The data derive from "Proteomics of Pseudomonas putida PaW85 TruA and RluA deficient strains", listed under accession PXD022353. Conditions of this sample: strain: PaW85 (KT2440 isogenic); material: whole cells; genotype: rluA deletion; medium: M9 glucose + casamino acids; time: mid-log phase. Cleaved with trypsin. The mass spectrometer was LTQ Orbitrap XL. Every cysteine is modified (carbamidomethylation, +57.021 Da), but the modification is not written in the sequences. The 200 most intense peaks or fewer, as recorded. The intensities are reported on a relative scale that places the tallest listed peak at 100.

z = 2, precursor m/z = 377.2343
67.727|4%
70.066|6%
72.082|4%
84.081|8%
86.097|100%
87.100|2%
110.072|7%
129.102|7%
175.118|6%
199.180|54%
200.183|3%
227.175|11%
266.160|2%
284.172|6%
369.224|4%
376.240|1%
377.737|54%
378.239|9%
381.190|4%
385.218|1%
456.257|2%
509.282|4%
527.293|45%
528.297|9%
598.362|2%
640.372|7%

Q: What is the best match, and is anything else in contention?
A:
  IIAATHK, probability 98%

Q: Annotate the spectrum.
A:
K-NH3 immonium 84.081
L/I immonium 86.097
L/I immonium+i 87.100
H immonium 110.072
y1-H2O 129.102
a2 199.180
a2+i 200.183
b2 227.175
y2-H2O 266.160
y2 284.172
int. AATH 381.190
y3 385.218
y4 456.257
y5-H2O 509.282
y5 527.293
y5+i 528.297
y6 640.372

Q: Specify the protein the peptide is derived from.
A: Sigma-54 dependent sensory box protein (PP_2790, Q88J59), residues 469 to 475; it is shared, with other genes numbering 1.

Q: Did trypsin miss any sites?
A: No, none.